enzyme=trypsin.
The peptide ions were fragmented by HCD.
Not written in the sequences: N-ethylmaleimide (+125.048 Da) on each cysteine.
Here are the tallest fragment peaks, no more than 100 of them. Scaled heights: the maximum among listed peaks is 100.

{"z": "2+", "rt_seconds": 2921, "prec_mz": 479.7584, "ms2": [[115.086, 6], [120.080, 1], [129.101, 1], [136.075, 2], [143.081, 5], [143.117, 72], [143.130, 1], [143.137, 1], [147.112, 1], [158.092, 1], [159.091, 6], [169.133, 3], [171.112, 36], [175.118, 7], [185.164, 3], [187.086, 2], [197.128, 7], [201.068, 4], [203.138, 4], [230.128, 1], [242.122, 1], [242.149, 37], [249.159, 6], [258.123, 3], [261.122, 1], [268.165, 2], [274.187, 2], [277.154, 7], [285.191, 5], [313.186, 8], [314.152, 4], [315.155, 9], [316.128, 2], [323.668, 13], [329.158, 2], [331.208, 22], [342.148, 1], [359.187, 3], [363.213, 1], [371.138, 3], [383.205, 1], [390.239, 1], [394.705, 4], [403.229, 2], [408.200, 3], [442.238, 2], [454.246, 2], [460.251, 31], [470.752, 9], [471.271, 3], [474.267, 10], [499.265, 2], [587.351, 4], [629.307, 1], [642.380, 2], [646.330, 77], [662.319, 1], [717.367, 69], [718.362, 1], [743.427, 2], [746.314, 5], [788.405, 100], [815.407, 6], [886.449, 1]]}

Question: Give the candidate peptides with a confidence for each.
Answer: GLAAWEGVR [0.99]

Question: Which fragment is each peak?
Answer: 175.118 y1+; 274.187 y2+; 331.208 y3+; 460.251 y4+; 646.330 y5+; 323.668 y5++; 717.367 y6+; 359.187 y6++; 788.405 y7+; 394.705 y7++; 171.112 b2+; 242.149 b3+; 313.186 b4+; 499.265 b5+; 158.092 y1-NH3+; 442.238 y4-H2O+; 629.307 y5-NH3+; 315.155 y5-NH3++; 143.117 a2+; 285.191 a4+; 471.271 a5+; 470.752 parent-H2O++; 115.086 int(AA-CO); 143.081 int(AA); 230.128 int(AW-CO); 258.123 int(AW); 316.128 int(WE); 329.158 int(AAW); 159.091 Imm-W